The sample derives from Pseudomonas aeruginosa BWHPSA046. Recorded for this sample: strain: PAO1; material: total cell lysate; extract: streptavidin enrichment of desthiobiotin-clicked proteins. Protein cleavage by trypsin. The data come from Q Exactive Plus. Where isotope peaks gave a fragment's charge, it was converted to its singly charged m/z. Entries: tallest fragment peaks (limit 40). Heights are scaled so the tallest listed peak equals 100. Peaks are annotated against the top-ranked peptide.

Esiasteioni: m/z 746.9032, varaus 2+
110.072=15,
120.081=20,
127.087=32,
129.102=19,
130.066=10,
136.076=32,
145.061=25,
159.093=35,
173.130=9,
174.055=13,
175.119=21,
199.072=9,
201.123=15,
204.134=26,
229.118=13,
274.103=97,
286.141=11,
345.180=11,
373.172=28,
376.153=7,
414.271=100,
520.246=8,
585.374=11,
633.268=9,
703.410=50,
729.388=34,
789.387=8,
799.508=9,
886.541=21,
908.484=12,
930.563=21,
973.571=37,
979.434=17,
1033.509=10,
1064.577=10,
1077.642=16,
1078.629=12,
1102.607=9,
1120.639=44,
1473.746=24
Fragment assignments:
204.134: y2 +GK
414.271: y4 +PI
585.374: y5 +K(carb)
799.508: y7 +TL
886.541: y8 +S
973.571: y9 +S
1120.639: y10 +F
145.061: b2 +SG
274.103: b3 +E
373.172: b4 +V
520.246: b5 +F
129.102: y1-H2O
345.180: a4
201.123: int(EV-CO)
229.118: int(EV)
286.141: int(GEV)
120.081: imm(F)
Assignment: SGEVFSSTLK(carb)PIGK, highly likely, 90%
PTMs: carbamylation on K10; Precursor mass error: -1.0 ppm; Protein: Enoyl-[acyl-carrier-protein] reductase [NADH] (fabV, Q9HZP8); Organism: Pseudomonas aeruginosa; Stretches of unproven order: S1-G2, T8-L9, P11-I12, G13-K14